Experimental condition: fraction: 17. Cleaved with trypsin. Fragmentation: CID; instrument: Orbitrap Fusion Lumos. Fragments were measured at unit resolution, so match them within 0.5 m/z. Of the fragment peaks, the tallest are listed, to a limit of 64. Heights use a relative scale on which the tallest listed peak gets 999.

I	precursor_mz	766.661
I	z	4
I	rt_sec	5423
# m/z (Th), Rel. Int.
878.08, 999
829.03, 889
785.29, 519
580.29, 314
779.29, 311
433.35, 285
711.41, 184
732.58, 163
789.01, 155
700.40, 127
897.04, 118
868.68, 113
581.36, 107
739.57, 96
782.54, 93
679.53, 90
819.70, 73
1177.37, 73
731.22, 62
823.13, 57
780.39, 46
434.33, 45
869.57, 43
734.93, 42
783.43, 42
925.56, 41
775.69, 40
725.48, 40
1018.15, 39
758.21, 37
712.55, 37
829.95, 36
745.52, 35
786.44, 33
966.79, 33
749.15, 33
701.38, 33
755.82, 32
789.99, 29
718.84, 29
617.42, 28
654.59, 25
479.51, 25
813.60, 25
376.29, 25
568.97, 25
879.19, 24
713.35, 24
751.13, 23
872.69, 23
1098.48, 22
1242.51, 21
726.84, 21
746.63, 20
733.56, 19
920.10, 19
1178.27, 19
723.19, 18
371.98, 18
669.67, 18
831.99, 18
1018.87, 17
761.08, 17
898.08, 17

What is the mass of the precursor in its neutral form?
Computed: 3062.615 Da. Method: (m/z − 1.00728) × 4.

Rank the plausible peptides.
[+229.1629]-ELLDLHK[+229.1629]QPTSEANC[+57.0215]SAMFGK[+229.1629]
P(correct): 99%
Alternatives: n/a

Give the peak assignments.
376.29 -> y1; 433.35 -> y2; 434.33 -> y2+i; 580.29 -> y3; 581.36 -> y3+i; 654.59 -> b7(2+); 679.53 -> b14(3+); 700.40 -> b4; 701.38 -> b4+i; 711.41 -> y4; 712.55 -> y4+i; 732.58 -> b15(3+); 782.54 -> y5; 783.43 -> y5+i; 785.29 -> b17(3+); 789.01 -> y17(3+); 813.60 -> b5; 829.03 -> b18(3+); 878.08 -> b19(3+); 925.56 -> b12(2+); 1018.15 -> b14(2+); 1177.37 -> b17(2+)

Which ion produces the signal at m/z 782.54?
m/z: 782.54 | Ion: y5 | Description: the last 5 residues (AMFGK), charge 1+

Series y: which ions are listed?
y1, y2, y3, y4, y5 and y17.